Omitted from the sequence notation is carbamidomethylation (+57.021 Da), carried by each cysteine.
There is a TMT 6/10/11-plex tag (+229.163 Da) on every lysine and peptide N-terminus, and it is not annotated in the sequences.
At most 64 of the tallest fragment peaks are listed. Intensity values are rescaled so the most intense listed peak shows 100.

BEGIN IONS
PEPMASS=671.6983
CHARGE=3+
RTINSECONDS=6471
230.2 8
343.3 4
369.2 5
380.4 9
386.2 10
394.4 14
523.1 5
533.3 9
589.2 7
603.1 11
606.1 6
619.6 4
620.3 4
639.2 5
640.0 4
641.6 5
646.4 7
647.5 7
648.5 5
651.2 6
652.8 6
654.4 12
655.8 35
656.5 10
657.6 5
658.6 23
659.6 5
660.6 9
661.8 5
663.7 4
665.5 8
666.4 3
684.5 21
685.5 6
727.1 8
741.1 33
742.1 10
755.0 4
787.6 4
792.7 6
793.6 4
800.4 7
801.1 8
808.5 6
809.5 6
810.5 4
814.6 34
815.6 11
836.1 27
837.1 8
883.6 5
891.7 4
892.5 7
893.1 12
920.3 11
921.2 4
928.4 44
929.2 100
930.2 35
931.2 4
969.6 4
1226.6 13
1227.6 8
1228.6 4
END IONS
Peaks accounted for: 343.3: b1 | 369.2: y4-NH3 | 386.2: y4 | 394.4: b3(2+) | 533.3: y5 | 603.1: b6(2+) | 646.4: y6 | 684.5: b7(2+) | 741.1: b8(2+) | 787.6: b3 | 792.7: y11(2+) | 809.5: y7 | 810.5: y7 M+1 | 814.6: b9(2+) | 836.1: y12(2+) | 891.7: b11(2+) | 920.3: b12(2+) | 969.6: y8 | 1226.6: y10 | 1227.6: y10 M+1
ID: LSKPCCYIFPGGR [99%]
PTMs: only the fixed ones | Elemental formula: C85[13C]8H147N21[15N]2O22S2 | Calculated mass: 2012.0742 Da | Error: -0.5 ppm | Cleavages seen: 10 of 12 | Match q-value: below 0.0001 | Measured neutral mass: 2012.073 Da | Stretches of unproven order: P4-C5, P10-G11

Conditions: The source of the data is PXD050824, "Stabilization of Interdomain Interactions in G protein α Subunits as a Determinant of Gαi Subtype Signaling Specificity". In terms of species, the sample is from Homo sapiens. Proteins were subjected to digestion with trypsin. Measured on Orbitrap Fusion (CID). The fragment scans are low resolution (about ±0.5 m/z).